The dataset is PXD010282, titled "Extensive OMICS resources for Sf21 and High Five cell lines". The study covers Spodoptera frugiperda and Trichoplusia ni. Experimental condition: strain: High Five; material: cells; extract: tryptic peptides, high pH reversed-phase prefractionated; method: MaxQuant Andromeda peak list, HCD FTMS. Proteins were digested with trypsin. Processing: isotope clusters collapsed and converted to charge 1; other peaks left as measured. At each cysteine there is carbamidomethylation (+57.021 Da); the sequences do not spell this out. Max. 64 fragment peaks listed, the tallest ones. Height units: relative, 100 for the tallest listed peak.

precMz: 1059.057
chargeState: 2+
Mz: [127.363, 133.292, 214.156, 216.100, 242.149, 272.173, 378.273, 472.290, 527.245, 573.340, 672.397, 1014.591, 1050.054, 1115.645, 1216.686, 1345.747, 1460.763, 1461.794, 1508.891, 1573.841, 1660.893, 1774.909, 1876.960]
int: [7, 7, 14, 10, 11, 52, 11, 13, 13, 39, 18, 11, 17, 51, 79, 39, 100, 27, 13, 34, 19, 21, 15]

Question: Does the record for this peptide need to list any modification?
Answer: Nope.

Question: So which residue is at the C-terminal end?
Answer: R, arginine.

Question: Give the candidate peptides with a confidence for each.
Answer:
1) QLTNSLDETTTQIVTSIPR | near certain, 99%

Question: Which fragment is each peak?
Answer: y(2) = 272.173 | y(4) = 472.290 | y(5) = 573.340 | y(6) = 672.397 | y(9) = 1014.591 | y(10) = 1115.645 | y(11) = 1216.686 | y(12) = 1345.747 | y(13) = 1460.763 | y(14) = 1573.841 | y(15) = 1660.893 | y(16) = 1774.909 | b(2) = 242.149 | b(5)-NH3 = 527.245 | a(2) = 214.156 | precursor-H2O²⁺ = 1050.054 | internal TN = 216.100

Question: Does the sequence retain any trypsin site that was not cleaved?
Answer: Zero.